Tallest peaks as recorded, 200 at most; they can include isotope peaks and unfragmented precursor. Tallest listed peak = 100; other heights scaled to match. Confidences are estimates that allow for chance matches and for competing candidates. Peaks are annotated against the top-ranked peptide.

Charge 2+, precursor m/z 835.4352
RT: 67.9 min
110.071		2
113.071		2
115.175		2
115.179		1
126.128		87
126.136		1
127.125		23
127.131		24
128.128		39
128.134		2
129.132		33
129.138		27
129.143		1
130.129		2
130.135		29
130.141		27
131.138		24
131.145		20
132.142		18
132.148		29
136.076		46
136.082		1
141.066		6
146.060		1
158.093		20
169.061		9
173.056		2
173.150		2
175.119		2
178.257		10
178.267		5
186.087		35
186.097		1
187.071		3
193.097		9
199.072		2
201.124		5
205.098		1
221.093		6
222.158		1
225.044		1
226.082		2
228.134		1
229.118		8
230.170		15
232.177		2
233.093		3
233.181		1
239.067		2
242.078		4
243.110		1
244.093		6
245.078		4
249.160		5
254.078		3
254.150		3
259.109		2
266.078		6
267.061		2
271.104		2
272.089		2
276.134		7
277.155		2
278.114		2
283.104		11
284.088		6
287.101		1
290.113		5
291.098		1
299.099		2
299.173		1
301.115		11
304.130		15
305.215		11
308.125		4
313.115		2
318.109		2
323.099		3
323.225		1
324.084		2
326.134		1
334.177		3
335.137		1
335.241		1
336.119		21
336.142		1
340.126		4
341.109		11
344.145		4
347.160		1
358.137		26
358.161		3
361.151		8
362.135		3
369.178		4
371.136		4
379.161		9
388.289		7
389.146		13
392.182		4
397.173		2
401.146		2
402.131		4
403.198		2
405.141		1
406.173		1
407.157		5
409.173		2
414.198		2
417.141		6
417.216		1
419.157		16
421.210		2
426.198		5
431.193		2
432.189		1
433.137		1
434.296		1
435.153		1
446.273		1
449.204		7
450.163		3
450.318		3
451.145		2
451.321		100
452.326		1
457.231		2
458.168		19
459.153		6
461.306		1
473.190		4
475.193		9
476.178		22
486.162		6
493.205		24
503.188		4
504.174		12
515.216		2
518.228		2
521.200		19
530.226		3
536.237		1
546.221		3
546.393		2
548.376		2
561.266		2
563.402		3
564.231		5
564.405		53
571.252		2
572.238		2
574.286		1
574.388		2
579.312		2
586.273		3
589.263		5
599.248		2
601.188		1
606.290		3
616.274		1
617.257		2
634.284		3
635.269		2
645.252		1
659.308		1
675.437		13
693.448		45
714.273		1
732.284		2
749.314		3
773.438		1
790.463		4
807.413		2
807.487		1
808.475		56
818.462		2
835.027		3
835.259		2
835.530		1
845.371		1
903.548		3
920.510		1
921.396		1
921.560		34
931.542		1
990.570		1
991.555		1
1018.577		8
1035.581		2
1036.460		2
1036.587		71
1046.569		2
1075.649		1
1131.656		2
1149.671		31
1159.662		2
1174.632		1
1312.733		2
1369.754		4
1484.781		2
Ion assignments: 451.321 y1 +K[TMTpro]; 564.405 y2 +L; 693.448 y3 +E; 808.475 y4 +D; 921.560 y5 +L; 1036.587 y6 +D; 1149.671 y7 +I; 1312.733 y8 +Y; 1369.754 y9 +G; 1484.781 y10 +D; 186.087 b2 +NA; 301.115 b3 +D; 358.137 b4 +G; 521.200 b5 +Y; 634.284 b6 +I; 749.314 b7 +D; 434.296 y1-NH3; 546.393 y2-H2O; 675.437 y3-H2O; 790.463 y4-H2O; 903.548 y5-H2O; 1018.577 y6-H2O; 1131.656 y7-H2O; 169.061 b2-NH3; 283.104 b3-H2O; 284.088 b3-NH3; 340.126 b4-H2O; 341.109 b4-NH3; 503.188 b5-H2O; 504.174 b5-NH3; 616.274 b6-H2O; 617.257 b6-NH3; 732.284 b7-NH3; 845.371 b8-NH3; 158.093 a2; 493.205 a5; 606.290 a6; 173.056 int. DG; 187.071 int. AD; 193.097 int. GY-CO; 201.124 int. ID-CO; 221.093 int. GY; 229.118 int. ID; 244.093 int. ADG; 245.078 int. DE; 249.160 int. YI-CO; 277.155 int. YI; 334.177 int. GYI; 336.119 int. DGY; 344.145 int. DLD; 358.161 int. LDE; 392.182 int. YID; 407.157 int. ADGY; 449.204 int. DGYI; 457.231 int. IDLD; 473.190 int. DLDE; 136.076 immonium Y; 305.215 whole tag; 126.128 reporter; 126.136 reporter; 127.125 reporter; 127.131 reporter; 128.128 reporter; 128.134 reporter; 129.132 reporter; 129.138 reporter; 129.143 reporter; 130.129 reporter; 130.135 reporter; 130.141 reporter; 131.138 reporter; 131.145 reporter; 132.142 reporter; 132.148 reporter; 452.326 y1 13C
Candidate: NADGYIDLDELK[TMTpro] (prob. 99%)
Error: +1.6 ppm | Explained intensity: 75% | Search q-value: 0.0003 | Taxon: Mus musculus | Neutral mass: 1668.856 Da | Stretches of unproven order: N1-A2

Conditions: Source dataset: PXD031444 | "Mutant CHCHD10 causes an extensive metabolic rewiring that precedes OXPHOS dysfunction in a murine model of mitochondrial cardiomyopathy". The specimen is from Mus musculus. Conditions of this sample: material: heart. Peptides were produced with trypsin as the protease. Instrument: Orbitrap Fusion Lumos, HCD.